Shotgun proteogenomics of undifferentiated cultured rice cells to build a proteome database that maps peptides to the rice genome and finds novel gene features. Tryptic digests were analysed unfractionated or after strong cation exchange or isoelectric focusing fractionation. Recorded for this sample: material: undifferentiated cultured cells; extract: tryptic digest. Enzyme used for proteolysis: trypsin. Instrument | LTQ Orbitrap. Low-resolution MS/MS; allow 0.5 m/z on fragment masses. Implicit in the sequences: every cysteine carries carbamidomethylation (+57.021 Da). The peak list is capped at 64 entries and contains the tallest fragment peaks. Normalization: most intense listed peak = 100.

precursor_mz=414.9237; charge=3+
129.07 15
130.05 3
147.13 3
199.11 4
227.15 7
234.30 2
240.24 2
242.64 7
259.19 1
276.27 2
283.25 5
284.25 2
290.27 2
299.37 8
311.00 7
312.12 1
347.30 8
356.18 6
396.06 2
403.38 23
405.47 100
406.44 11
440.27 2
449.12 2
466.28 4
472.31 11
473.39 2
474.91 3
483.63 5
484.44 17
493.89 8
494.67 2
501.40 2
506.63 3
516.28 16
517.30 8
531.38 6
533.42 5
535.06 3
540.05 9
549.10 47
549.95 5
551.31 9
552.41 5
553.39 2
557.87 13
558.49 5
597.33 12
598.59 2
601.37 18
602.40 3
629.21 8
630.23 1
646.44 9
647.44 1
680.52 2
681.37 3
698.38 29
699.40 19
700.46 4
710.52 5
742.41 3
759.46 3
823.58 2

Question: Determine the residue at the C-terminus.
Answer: Lysine (K).

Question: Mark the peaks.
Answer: 147.13 -> y1, 347.30 -> y3, 484.44 -> y4, 597.33 -> y5, 299.37 -> y5++, 710.52 -> y6, 823.58 -> y7, 493.89 -> y8++, 557.87 -> y9++, 533.42 -> b4, 646.44 -> b5, 759.46 -> b6, 549.10 -> b9++, 466.28 -> y4-H2O, 240.24 -> b2-NH3, 516.28 -> b4-NH3, 540.05 -> b9-H2O++, 129.07 -> y1-H2O or b2++, 403.38 -> y7-H2O++ or b3-NH3, 647.44 -> b5 isotope

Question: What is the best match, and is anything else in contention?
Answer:
1. KQYLLLHSLK	0.99

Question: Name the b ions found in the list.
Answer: b4, b5, b6 and b9.